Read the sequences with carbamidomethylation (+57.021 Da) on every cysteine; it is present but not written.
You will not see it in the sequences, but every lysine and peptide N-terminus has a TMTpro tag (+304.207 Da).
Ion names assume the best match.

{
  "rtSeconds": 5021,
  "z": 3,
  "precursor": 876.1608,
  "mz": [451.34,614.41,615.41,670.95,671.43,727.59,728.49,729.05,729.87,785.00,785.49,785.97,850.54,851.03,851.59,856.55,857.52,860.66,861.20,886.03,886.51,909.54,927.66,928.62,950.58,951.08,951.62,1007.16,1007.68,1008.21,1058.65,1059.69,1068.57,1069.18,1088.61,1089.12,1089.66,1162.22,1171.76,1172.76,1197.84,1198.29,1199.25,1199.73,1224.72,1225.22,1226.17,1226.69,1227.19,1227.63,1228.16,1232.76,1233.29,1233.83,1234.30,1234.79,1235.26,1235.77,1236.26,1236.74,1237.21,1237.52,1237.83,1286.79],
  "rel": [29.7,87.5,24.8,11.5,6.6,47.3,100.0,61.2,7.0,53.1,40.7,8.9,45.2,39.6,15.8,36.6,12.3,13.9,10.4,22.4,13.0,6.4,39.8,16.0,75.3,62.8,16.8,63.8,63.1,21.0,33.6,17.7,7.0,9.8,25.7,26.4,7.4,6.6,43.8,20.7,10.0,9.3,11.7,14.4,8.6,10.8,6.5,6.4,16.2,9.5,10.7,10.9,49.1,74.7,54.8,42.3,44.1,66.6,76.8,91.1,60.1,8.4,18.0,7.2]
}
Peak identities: 728.49 = b8++, 614.41 = y2+, 950.58 = b12++, 1007.16 = b13++, 785.00 = b9++, 727.59 = y3+, 850.54 = b10++, 1171.76 = y7+, 927.66 = y5+, 856.55 = y4+, 1058.65 = y6+, 451.34 = y1+, 1088.61 = b14++, 615.41 = y2+ iso1, 886.03 = b11++, 1172.76 = y7+ iso1, 1059.69 = y6+ iso1, 928.62 = y5+ iso1, 857.52 = y4+ iso1, 670.95 = b7++, 1286.79 = y8+, 1068.57 = y13++, 909.54 = y5-H2O+
Best candidate: SVSNSEKDIMAEIYK (confidence 0.99)
Mods: only the fixed ones
Calculated mass: 2625.4505 Da
Intensity explained: 42%
Backbone bonds with an ion: 9 of 14
Observed mass: 2625.461 Da
Order not fixed by the main ion series: S1-V2, S3-K7

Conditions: The biological material was derived from Macaca mulatta. Recorded for this sample: run type: fraction series; material: seminal fluid; mixed conditions: pre-THC, moderate THC, heavy THC and post-discontinuation samples plus pooled reference. Digestion enzyme: trypsin. Instrument of acquisition: Orbitrap Fusion. The fragment scans are low resolution (about ±0.5 m/z).